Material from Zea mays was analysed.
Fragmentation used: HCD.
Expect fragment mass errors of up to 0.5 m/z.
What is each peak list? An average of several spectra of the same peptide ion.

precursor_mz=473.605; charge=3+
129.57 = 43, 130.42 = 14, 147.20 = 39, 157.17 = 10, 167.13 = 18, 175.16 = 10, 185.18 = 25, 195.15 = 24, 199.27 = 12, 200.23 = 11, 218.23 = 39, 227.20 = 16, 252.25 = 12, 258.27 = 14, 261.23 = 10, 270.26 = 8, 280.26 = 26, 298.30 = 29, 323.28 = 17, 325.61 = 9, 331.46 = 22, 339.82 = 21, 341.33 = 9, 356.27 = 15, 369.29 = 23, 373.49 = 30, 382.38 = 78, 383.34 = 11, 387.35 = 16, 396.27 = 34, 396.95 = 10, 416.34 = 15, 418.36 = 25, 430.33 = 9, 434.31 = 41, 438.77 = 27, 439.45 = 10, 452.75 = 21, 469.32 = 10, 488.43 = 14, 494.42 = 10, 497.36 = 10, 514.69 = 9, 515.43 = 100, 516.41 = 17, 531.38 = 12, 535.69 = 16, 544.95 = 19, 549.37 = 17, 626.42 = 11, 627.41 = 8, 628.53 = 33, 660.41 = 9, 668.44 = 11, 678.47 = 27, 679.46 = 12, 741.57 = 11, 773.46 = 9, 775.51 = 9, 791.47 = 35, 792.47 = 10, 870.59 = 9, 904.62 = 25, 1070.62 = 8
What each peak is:
y1	147.20
a2	167.13
b2	195.15
y2	218.23
y5++	258.27
b3	323.28
y3 or b6-NH3++	331.46
b6++	339.82
b7-H2O++	387.35
b7++	396.27
y4	418.36
b8++	452.75
y5-H2O	497.36
y5	515.43
y5 iso1	516.41
b5-H2O	531.38
b10++	544.95
b5	549.37
y6	628.53
b6-H2O	660.41
b6	678.47
b6 iso1	679.46
y7	741.57
b7-H2O	773.46
b7	791.47
b7 iso1	792.47
y8	870.59
b8	904.62
b10-H2O	1070.62
Suggested sequence: HGKPEEILPSIAK (confident, 99%)
Mods: none
Calculated mass: 1417.7929 Da
Bonds covered: 10 of 12
Order taken from the database: H1-G2, P4-E5